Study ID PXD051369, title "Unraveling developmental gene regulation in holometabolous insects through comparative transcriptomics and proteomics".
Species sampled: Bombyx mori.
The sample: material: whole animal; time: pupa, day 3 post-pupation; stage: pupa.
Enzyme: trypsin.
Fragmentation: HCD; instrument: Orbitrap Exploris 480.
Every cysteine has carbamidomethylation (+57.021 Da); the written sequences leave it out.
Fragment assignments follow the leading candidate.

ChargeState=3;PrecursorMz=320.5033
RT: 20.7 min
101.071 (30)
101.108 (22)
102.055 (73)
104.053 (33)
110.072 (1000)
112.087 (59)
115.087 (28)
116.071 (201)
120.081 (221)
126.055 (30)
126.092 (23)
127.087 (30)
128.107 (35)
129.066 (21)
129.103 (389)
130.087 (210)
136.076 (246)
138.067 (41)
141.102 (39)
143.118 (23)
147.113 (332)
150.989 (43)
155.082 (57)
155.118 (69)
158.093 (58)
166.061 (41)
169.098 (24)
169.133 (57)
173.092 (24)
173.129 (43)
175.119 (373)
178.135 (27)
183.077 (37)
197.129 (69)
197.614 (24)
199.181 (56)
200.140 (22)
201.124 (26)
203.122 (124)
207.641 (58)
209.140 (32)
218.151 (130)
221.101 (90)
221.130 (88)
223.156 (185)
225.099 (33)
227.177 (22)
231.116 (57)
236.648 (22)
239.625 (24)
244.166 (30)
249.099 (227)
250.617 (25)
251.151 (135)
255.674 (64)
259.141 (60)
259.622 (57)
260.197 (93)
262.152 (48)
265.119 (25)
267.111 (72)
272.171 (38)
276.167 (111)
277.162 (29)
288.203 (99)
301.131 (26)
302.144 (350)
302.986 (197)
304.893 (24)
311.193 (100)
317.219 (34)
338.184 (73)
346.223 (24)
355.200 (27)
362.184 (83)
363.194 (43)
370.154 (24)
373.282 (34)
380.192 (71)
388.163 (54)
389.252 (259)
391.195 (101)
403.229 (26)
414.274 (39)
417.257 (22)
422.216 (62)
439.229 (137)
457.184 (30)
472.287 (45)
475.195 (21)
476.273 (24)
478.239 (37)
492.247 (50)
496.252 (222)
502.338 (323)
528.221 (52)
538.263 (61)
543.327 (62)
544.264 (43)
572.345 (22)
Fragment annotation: 147.113 is y1, 218.151 is y2, 317.219 is y3, 414.274 is y4, 207.641 is y4^2, 572.345 is y6, 355.200 is y7^2, 388.163 is b3, 475.195 is b4, 129.103 is y1-H2O, 130.087 is y1-NH3, 200.140 is y2-H2O, 201.124 is y2-NH3, 370.154 is b3-H2O, 457.184 is b4-H2O, 528.221 is b5-H2O, 101.108 is imm. K, 110.072 is imm. H, 136.076 is imm. Y
Top hit: SYHSAPVAK 95%
Chemical formula: C43H66N12O13
Theoretical neutral mass: 958.4872 Da
Mass error: +0.9 ppm
Intensity explained: 31%
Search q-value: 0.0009
Neutral mass: 958.488 Da
Peptide ends: one end was not made by the enzyme
Residues whose order the peaks leave open: S1-Y2